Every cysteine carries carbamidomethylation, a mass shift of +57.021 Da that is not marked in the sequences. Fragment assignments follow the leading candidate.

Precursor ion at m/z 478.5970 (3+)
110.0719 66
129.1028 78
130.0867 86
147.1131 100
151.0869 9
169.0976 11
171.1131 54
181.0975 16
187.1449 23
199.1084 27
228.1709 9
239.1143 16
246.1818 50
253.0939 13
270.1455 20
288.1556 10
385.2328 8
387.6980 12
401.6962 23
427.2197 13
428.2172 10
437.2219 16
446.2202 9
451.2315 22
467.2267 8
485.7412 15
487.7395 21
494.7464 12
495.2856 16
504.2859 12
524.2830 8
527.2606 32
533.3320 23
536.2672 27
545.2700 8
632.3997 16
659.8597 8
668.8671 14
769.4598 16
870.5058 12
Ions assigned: 147.1131 y1, 246.1818 y2, 533.3320 y5, 632.3997 y6, 769.4598 y7, 385.2328 y7++, 870.5058 y8, 504.2859 y9++, 668.8671 y12++, 199.1084 b2, 427.2197 b4, 401.6962 b7++, 451.2315 b8++, 494.7464 b9++, 545.2700 b10++, 129.1028 y1-H2O, 130.0867 y1-NH3, 228.1709 y2-H2O, 495.2856 y9-H2O++, 659.8597 y12-H2O++, 181.0975 b2-H2O, 485.7412 b9-H2O++, 536.2672 b10-H2O++, 171.1131 a2, 239.1143 internal-HT, 253.0939 internal-DH, 270.1455 internal-VST-H2O, 288.1556 internal-VST, 467.2267 internal-TLDH, 110.0719 imm H
Candidate: PTLDHTHVSTVVK - 0.99
PTMs: none | Chemical formula: C63H104N18O20 | Theoretical neutral mass: 1432.7674 Da | Intensity explained: 84% | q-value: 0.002 | Specificity: one end was not made by the enzyme | Stretches of unproven order: L3-D4

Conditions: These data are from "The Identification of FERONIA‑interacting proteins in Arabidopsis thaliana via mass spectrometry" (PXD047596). The origin of the sample is Arabidopsis thaliana. The study aims to identify proteins that interact with the receptor-like kinase FERONIA in Arabidopsis thaliana. Proteins were immunoprecipitated from FER-GFP transgenic plants and compared with a GFP control pull-down by mass spectrometry. Proteolysis was carried out with trypsin. Run on Q Exactive HF-X, fragmented with HCD.